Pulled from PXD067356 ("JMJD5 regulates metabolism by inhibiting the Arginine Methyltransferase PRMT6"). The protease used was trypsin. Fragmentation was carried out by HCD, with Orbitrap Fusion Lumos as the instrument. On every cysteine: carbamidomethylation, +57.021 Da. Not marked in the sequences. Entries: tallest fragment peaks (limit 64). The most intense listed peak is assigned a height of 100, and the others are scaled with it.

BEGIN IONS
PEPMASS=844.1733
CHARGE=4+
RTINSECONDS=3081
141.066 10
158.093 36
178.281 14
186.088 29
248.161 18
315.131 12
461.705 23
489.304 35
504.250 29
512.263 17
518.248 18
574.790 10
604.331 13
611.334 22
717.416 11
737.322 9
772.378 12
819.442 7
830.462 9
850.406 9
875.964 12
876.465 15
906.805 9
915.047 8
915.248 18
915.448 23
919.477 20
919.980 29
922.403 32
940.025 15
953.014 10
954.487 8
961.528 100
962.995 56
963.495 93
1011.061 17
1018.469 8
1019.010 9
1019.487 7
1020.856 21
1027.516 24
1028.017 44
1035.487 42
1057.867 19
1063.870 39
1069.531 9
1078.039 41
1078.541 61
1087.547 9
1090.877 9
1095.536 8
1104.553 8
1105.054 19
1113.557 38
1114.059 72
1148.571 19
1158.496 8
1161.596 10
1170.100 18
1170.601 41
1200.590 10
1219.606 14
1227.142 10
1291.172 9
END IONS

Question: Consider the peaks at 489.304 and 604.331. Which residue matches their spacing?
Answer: gap=115.027; residue=aspartate (D); residue mass=115.027

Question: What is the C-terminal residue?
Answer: The residue is lysine (K).

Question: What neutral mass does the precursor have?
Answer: The value is 3372.664 Da, the product of (m/z − 1.00728) and 4.

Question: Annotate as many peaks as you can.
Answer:
y2 248.161
y4 489.304
y5 604.331
y6 717.416
y14^2 875.964
y15^2 919.477
y16^2 962.995
y17^2 1027.516
y18^2 1078.039
y19^2 1113.557
y20^2 1170.100
b2 186.088
b3 315.131
b8 922.403
b8^2 461.705
b9 1035.487
b9^2 518.248
b10 1148.571
b10^2 574.790
b11 1219.606
y16-NH3^2 954.487
y17-NH3^2 1019.010
y18-NH3^2 1069.531
y19-H2O^2 1104.553
y19-NH3^2 1105.054
y20-NH3^2 1161.596
b9-NH3 1018.469
a2 158.093
y14^2 M+1 876.465
y15^2 M+1 919.980
y16^2 M+1 963.495
y17^2 M+1 1028.017
y18^2 M+1 1078.541
y19^2 M+1 1114.059
y20^2 M+1 1170.601

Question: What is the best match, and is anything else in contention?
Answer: NAEDVQHQILATESSNQEYVRMLLDLQTK - very strong

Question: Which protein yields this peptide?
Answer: Hyaluronan mediated motility receptor (HMMR, O75330, Homo sapiens), residues 490 to 518.

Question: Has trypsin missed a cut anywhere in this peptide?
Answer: missed=1; after R21.

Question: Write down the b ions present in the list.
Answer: b2, b3, b8, b9, b10 and b11.

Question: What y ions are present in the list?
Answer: y2, y4, y5, y6, y14, y15, y16, y17, y18, y19 and y20.